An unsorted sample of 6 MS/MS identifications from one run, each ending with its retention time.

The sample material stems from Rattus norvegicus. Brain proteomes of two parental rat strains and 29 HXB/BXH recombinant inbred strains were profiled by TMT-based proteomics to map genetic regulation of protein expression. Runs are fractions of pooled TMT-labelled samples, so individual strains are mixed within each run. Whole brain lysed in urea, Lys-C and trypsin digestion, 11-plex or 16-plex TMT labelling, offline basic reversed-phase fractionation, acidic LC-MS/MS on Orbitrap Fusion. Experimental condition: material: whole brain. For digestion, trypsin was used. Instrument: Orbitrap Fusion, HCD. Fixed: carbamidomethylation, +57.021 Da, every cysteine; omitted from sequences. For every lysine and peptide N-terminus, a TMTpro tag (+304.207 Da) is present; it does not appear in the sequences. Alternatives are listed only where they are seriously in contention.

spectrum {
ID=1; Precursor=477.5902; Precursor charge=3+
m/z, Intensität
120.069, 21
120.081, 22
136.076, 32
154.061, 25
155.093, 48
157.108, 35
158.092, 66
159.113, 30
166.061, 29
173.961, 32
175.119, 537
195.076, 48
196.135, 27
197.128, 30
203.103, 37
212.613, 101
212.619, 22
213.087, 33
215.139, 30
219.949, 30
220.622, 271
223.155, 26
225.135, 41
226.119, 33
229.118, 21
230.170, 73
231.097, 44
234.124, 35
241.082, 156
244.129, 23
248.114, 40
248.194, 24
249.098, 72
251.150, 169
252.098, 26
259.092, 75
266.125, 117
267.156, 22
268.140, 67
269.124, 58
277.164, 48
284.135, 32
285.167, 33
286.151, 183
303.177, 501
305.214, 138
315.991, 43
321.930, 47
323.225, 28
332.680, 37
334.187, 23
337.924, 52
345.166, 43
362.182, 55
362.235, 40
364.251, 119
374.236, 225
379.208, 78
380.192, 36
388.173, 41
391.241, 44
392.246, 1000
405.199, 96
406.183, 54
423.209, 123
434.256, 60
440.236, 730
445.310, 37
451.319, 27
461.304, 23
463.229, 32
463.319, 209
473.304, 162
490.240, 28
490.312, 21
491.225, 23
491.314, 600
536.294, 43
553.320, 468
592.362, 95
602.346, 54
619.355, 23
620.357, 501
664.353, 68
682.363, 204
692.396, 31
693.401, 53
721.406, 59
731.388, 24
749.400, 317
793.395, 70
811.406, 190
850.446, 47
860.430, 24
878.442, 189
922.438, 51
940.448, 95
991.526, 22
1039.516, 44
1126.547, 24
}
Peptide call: SVEEELHQR
Chance of being right: 99%
Peak annotations:
- 157.11: y1-H2O
- 158.09: y1-NH3
- 175.12: y1
- 220.62: y3^2
- 223.16: LH-CO internal
- 229.12: VE internal
- 231.10: EE-CO internal
- 241.08: EE-H2O internal
- 251.15: LH internal
- 259.09: EE internal
- 266.13: HQ internal
- 277.16: y4^2
- 285.17: y2-H2O
- 286.15: y2-NH3
- 303.18: y2
- 305.21: whole tag
- 332.68: y5-H2O^2
- 362.18: ELH-H2O internal
- 364.25: a1
- 379.21: LHQ internal
- 380.19: ELH internal
- 392.25: b1
- 423.21: y3-NH3
- 440.24: y3
- 463.32: a2
- 473.30: b2-H2O
- 491.31: b2
- 536.29: y4-NH3
- 553.32: y4
- 592.36: a3
- 602.35: b3-H2O
- 620.36: b3
- 664.35: y5-H2O
- 682.36: y5
- 721.41: a4
- 731.39: b4-H2O
- 749.40: b4
- 793.40: y6-H2O
- 811.41: y6
- 850.45: a5
- 860.43: b5-H2O
- 878.44: b5
- 922.44: y7-H2O
- 940.45: y7
- 991.53: b6
- 1039.52: y8
RT: 14.9 min

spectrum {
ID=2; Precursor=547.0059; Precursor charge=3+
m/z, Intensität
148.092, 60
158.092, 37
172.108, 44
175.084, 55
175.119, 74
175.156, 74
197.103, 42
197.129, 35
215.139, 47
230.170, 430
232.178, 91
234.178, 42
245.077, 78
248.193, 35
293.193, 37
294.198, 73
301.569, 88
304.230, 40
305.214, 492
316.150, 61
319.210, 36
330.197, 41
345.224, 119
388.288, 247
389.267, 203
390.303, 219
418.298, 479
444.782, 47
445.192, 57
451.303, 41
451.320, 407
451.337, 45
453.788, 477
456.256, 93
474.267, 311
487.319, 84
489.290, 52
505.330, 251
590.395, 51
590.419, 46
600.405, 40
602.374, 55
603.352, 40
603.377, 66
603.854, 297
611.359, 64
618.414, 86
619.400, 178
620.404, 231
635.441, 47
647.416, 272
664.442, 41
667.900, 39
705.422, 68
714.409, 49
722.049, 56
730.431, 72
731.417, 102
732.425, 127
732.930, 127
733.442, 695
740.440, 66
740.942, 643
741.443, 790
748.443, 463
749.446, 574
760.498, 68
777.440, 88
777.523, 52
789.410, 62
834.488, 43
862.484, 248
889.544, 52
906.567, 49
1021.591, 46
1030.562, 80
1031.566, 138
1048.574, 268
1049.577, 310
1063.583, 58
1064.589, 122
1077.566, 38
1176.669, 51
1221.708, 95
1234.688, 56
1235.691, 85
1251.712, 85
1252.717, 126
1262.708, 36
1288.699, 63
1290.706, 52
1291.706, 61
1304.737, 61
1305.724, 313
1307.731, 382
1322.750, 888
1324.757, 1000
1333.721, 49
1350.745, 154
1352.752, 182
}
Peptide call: LSLDELGRK
Chance of being right: 99%
Peak annotations:
- 305.21: whole tag
- 316.15: SLD internal
- 389.27: y4^2
- 390.30: a1
- 418.30: b1
- 444.78: y5-H2O^2
- 445.19: SLDE internal
- 451.32: y1
- 453.79: y5^2
- 456.26: ELGR internal
- 487.32: b2-H2O
- 505.33: b2
- 590.40: y2-NH3
- 590.42: a3
- 600.41: b3-H2O
- 611.36: y8^2
- 618.41: b3
- 647.42: y3-NH3
- 664.44: y3
- 733.44: b4
- 760.50: y4-NH3
- 777.52: y4
- 834.49: a5
- 862.48: b5
- 889.54: y5-NH3
- 906.57: y5
- 1021.59: y6
- 1221.71: y8
RT: 51.5 min

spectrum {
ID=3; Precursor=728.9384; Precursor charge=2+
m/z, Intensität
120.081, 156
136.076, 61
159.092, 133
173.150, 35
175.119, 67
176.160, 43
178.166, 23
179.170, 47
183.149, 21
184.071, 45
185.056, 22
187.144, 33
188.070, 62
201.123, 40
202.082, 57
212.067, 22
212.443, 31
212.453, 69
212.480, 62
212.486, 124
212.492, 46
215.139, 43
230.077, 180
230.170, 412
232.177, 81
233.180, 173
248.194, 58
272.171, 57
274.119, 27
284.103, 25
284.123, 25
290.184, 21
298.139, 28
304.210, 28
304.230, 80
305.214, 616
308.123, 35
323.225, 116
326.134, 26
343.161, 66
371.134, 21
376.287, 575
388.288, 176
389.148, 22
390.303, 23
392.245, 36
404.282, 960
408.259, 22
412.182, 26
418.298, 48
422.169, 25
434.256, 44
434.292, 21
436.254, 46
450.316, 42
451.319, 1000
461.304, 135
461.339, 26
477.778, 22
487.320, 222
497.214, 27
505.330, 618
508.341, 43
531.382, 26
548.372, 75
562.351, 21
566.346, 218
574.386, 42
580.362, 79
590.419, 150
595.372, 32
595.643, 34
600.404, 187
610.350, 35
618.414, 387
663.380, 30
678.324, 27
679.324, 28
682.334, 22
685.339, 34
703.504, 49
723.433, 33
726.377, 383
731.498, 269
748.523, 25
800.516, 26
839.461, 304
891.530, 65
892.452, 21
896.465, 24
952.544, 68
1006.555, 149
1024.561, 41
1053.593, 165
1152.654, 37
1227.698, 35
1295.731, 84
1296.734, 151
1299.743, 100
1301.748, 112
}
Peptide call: VTILCDK
Chance of being right: 99%
Peak annotations:
- 187.14: TI-CO internal
- 215.14: TI internal
- 305.21: whole tag
- 376.29: a1
- 389.15: LCD internal
- 404.28: b1
- 434.29: y1-NH3
- 451.32: y1
- 487.32: b2-H2O
- 505.33: b2
- 566.35: y2
- 590.42: a3
- 600.40: b3-H2O
- 618.41: b3
- 703.50: a4
- 726.38: y3
- 731.50: b4
- 839.46: y4
- 891.53: b5
- 952.54: y5
- 1006.56: b6
- 1053.59: y6
RT: 51.7 min

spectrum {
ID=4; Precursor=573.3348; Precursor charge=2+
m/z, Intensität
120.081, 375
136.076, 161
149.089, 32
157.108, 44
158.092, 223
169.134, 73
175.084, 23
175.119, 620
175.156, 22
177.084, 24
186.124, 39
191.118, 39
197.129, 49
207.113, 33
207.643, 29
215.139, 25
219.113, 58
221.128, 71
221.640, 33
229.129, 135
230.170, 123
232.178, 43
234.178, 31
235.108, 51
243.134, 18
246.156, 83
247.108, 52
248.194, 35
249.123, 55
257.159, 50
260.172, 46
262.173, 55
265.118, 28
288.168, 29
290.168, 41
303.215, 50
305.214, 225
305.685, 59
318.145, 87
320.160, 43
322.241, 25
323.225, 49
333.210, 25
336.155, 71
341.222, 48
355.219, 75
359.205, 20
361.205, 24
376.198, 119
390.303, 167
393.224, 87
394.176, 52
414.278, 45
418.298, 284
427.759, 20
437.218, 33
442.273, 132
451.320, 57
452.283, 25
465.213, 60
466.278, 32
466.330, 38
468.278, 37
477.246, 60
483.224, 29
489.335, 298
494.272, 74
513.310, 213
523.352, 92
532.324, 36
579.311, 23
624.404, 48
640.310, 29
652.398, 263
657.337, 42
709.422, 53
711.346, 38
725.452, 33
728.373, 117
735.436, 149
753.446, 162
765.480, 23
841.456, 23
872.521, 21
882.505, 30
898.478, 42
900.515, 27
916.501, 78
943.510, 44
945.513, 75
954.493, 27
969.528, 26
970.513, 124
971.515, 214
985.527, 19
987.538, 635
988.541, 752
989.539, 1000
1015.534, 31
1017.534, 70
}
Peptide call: IAYTFAR
Chance of being right: 99%
Peak annotations:
- 120.08: imm F
- 136.08: imm Y
- 157.11: y1-H2O
- 158.09: y1-NH3
- 175.12: y1
- 229.13: y2-NH3
- 246.16: y2
- 305.21: whole tag
- 318.15: AYT-H2O internal
- 320.16: TFA internal
- 336.16: AYT internal
- 376.20: y3-NH3
- 390.30: a1
- 393.22: y3
- 418.30: b1
- 477.25: y4-NH3
- 483.22: AYTF internal
- 489.34: b2
- 494.27: y4
- 624.40: a3
- 640.31: y5-NH3
- 652.40: b3
- 657.34: y5
- 711.35: y6-NH3
- 725.45: a4
- 728.37: y6
- 735.44: b4-H2O
- 753.45: b4
- 872.52: a5
- 882.51: b5-H2O
- 900.52: b5
RT: 43.7 min

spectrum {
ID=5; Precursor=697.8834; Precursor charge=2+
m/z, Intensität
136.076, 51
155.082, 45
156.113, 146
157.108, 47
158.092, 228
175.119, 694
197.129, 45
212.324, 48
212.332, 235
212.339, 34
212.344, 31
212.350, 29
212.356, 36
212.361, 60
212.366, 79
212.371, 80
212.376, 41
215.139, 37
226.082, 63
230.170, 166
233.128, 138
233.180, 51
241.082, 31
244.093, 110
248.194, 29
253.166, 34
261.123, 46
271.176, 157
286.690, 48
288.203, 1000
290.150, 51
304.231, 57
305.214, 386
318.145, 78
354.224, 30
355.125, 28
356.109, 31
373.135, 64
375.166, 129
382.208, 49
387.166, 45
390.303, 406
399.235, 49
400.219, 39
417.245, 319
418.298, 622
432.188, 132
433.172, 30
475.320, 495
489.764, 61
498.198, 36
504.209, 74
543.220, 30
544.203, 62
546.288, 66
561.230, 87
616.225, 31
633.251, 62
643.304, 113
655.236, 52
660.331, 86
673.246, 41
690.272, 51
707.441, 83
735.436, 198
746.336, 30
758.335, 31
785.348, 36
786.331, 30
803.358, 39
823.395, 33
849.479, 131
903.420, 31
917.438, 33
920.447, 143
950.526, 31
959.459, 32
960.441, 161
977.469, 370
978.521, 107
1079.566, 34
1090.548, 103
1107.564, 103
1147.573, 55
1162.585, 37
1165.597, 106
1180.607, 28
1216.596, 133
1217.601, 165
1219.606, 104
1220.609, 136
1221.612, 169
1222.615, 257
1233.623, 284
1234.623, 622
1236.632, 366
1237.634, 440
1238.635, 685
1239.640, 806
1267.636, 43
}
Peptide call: LGPYNEELR
Chance of being right: 99%
Peak annotations:
- 136.08: imm Y
- 155.08: GP internal
- 157.11: y1-H2O
- 158.09: y1-NH3
- 175.12: y1
- 226.08: NE-H2O internal
- 233.13: PY-CO internal
- 244.09: NE internal
- 261.12: PY internal
- 271.18: y2-NH3
- 288.20: y2
- 305.21: whole tag
- 318.15: GPY internal
- 355.13: NEE-H2O internal
- 373.14: NEE internal
- 375.17: PYN internal
- 390.30: a1
- 399.24: y3-H2O
- 400.22: y3-NH3
- 417.25: y3
- 418.30: b1
- 432.19: GPYN internal
- 475.32: b2
- 504.21: PYNE internal
- 546.29: y4
- 633.25: PYNEE internal
- 643.30: y5-NH3
- 660.33: y5
- 707.44: a4
- 735.44: b4
- 746.34: PYNEEL internal
- 823.40: y6
- 849.48: b5
- 903.42: y7-NH3
- 920.45: y7
- 950.53: a6
- 959.46: y8-H2O
- 960.44: y8-NH3
- 977.47: y8
- 978.52: b6
- 1079.57: a7
- 1107.56: b7
RT: 39.7 min

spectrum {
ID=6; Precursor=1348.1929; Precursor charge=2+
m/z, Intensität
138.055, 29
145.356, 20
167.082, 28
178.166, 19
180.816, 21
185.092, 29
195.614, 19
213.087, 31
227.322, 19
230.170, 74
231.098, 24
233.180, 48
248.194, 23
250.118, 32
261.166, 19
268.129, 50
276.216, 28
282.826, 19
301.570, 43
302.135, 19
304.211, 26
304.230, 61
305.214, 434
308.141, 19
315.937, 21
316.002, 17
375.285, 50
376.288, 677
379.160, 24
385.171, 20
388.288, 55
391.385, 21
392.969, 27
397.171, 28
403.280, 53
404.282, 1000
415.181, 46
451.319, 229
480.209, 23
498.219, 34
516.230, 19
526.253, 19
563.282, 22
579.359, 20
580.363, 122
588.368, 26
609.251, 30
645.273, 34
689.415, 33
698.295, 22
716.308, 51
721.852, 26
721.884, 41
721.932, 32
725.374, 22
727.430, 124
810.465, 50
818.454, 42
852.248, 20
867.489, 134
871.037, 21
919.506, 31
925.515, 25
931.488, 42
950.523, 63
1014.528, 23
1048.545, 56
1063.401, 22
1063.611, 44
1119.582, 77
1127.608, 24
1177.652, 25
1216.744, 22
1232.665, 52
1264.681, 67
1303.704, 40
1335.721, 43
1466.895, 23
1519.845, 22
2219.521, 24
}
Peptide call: VPSTETEALASNLM[Oxidation]GM[Oxidation]FEK
Chance of being right: 99%
Peak annotations:
- 167.08: PS-H2O internal
- 185.09: PS internal
- 213.09: TE-H2O internal
- 231.10: TE internal
- 302.14: TEA internal
- 305.21: whole tag
- 376.29: a1
- 404.28: b1
- 415.18: PSTE internal
- 451.32: y1
- 516.23: PSTET internal
- 580.36: y2
- 588.37: b3
- 645.27: PSTETE internal
- 689.42: b4
- 727.43: y3
- 810.47: y4-CH4SO
- 818.45: b5
- 867.49: y5-CH4SO
- 919.51: b6
- 931.49: y5
- 1014.53: y6-CH4SO
- 1048.55: b7
- 1119.58: b8
- 1127.61: y7-CH4SO
- 1232.67: b9
- 1303.70: b10
RT: 76.7 min